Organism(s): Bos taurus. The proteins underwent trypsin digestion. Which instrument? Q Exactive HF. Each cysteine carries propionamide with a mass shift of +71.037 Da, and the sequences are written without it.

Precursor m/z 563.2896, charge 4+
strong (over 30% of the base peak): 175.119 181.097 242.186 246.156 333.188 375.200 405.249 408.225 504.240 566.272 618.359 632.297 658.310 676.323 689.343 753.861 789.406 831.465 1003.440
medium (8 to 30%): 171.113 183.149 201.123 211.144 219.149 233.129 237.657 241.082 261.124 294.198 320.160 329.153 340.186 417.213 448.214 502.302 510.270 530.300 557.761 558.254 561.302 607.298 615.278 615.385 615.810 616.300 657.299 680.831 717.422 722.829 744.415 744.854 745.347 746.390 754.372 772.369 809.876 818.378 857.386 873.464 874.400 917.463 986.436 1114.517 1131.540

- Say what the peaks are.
  175.119 -> y1 +R; 246.156 -> y2 +A; 375.200 -> y3 +E; 504.240 -> y4 +E; 632.297 -> y5 +Q; 874.400 -> y7 +NQ; 1003.440 -> y8 +E; 1131.540 -> y9 +K; 566.272 -> y9^2; 615.810 -> y10^2 +V; 689.343 -> y11^2 +F; 753.861 -> y12^2 +E; 818.378 -> y13^2 +E; 242.186 -> b2 +LK; 405.249 -> b3 +Y; 502.302 -> b4 +P; 615.385 -> b5 +L; 873.464 -> b7 +EE; 615.278 -> y5-17; 1114.517 -> y9-17; 557.761 -> y9-17^2; 607.298 -> y10-17^2; 680.831 -> y11-17^2; 744.854 -> y12-18^2; 745.347 -> y12-17^2; 809.876 -> y13-17^2; 183.149 -> PL-28 internal; 211.144 -> PL internal; 233.129 -> YP-28 internal; 261.124 -> YP internal; 340.186 -> PLE internal; 616.300 -> PLEEF internal

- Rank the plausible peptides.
  LKYPLEEFVKENQQEEAR (very high)

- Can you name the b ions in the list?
  b2, b3, b4, b5 and b7.

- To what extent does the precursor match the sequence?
  A theoretical m/z of 563.2905 puts the error at -1.6 ppm.

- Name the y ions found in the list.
  y1, y2, y3, y4, y5, y7, y8, y9, y10, y11, y12 and y13.

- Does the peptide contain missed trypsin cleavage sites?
  The sequence shows 2: after K2 and K10.